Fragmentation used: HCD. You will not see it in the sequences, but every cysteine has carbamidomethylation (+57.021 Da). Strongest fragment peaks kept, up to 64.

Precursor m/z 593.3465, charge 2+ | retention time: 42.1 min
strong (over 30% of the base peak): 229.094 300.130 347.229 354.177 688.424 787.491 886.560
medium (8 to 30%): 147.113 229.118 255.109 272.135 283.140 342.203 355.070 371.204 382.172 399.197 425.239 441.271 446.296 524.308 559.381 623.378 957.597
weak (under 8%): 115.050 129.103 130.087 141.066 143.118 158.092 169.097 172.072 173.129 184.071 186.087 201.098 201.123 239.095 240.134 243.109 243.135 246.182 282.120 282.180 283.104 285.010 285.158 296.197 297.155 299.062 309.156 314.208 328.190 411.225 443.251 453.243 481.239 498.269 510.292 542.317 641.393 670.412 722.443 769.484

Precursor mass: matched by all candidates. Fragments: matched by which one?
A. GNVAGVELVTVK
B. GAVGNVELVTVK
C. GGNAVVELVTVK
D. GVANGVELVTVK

Option C, GGNAVVELVTVK.

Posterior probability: 99%
Assigned peaks: 787.491 = y7, 300.130 = b4, 229.094 = b3, 886.560 = y8, 347.229 = y3, 688.424 = y6, 272.135 = a4, 382.172 = b5-NH3, 559.381 = y5, 446.296 = y4, 342.203 = int. VEL, 399.197 = b5, 147.113 = y1, 229.118 = int. VE, 957.597 = y9, 371.204 = a5, 441.271 = int. VVEL, 115.050 = b2, 246.182 = y2, 172.072 = int. GN, 186.087 = int. NA, 201.123 = int. VT, 158.092 = int. NA-CO, 285.158 = int. NAV, 129.103 = y1-H2O, 283.104 = b4-NH3, 130.087 = y1-NH3, 282.120 = b4-H2O, 481.239 = b6-NH3, 670.412 = y6-H2O, 443.251 = int. ELVT, 173.129 = int. VT-CO, 243.109 = int. GNA, 296.197 = int. LVT-H2O, 314.208 = int. LVT, 769.484 = y7-H2O, 201.098 = a3, 243.135 = int. EL, 498.269 = b6